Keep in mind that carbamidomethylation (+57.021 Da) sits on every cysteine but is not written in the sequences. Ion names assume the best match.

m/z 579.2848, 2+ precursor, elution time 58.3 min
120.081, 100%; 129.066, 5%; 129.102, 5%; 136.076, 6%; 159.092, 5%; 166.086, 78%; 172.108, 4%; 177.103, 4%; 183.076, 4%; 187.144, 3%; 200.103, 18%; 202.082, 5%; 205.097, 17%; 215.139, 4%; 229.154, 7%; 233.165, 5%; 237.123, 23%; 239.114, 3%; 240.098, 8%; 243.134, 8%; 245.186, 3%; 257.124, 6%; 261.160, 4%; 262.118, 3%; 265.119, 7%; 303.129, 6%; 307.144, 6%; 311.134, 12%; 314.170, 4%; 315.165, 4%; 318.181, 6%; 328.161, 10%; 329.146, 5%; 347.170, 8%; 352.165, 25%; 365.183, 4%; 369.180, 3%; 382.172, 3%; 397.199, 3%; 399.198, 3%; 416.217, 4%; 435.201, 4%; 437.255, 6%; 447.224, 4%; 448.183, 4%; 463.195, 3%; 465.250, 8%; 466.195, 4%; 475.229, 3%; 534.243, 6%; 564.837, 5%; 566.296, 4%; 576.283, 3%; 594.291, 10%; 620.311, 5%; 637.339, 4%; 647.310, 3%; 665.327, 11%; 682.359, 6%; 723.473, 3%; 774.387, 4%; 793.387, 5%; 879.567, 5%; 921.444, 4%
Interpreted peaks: 166.086 [y1], 237.123 [y2], 365.183 [y3], 205.097 [b2], 352.165 [b3], 465.250 [b4], 594.291 [b5], 665.327 [b6], 793.387 [b7], 921.444 [b8], 347.170 [y3-H2O], 475.229 [y4-H2O], 576.283 [b5-H2O], 177.103 [a2], 437.255 [a4], 566.296 [a5], 637.339 [a6], 172.108 [internal AQ-CO], 200.103 [internal AQ], 215.139 [internal LE-CO], 233.165 [internal FL-CO], 243.134 [internal LE], 257.124 [internal QQ], 261.160 [internal FL], 311.134 [internal EAQ-H2O], 314.170 [internal LEA], 318.181 [internal GFL], 328.161 [internal AQQ], 329.146 [internal EAQ], 399.198 [internal AQQA], 447.224 [internal GFLE], 120.081 [immonium F]
Shortlist:
#1 FGFLEAQQAF, 0.99
Theoretical neutral mass: 1156.5553 Da
Explained intensity: 74%
Source protein: Bifunctional glutamate/proline--tRNA ligase (EPRS1, P07814)
Species: Homo sapiens
Measured neutral mass: 1156.555 Da
Residues the ladder does not order: F1-G2

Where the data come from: In terms of species, the sample is from Homo sapiens. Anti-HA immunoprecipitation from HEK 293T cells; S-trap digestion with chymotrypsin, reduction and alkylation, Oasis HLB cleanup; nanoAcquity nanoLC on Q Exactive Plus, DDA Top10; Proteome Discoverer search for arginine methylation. Recorded for this sample: strain: HEK 293T; extract: chymotrypsin digest. The digestion used chymotrypsin. The spectra were recorded with HCD fragmentation.